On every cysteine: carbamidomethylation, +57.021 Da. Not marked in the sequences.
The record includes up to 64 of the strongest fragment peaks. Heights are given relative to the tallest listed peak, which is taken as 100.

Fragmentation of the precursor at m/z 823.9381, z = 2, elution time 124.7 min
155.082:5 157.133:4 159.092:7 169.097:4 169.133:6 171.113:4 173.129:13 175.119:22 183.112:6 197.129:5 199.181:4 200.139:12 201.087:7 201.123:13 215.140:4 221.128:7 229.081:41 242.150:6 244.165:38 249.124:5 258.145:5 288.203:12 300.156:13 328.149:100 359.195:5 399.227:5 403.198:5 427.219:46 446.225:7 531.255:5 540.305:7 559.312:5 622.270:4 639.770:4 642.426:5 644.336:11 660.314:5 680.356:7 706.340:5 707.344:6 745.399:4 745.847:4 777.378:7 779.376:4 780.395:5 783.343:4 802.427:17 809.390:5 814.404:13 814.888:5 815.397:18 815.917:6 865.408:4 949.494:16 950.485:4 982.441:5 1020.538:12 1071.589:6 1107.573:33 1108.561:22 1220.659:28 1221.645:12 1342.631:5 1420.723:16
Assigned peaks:
- y2+, 244.165
- y3+, 359.195
- y4+, 446.225
- y5+, 559.312
- y7+, 745.399
- y8+, 802.427
- y9+, 949.494
- y10+, 1020.538
- y11+, 1107.573
- y12+, 1220.659
- b2+, 229.081
- b3+, 328.149
- b4+, 427.219
- b5+, 540.305
- b7-H2O+, 680.356
- a2+, 201.087
- a3+, 300.156
- a4+, 399.227
- IS-CO internal, 173.129
- IS-H2O internal, 183.112
- IS internal, 201.123
Likeliest peptide: [Acetyl]-ADVVISAFGSVLSDPK [99%]
Formula: C74H119N17O25
Matched intensity: 58%
Backbone bonds with an ion: 12 of 15
Protein's organism: Homo sapiens
Order taken from the database: A1-D2, S10-V11, P15-K16

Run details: Sample origin: Homo sapiens. Sample details: material: monocyte culture supernatant (secretome); method: SDS-PAGE in-gel digest, nanoLC-MS/MS Q Exactive HCD, label-free. Peptides were generated by digestion with trypsin. Peptide fragmentation: HCD.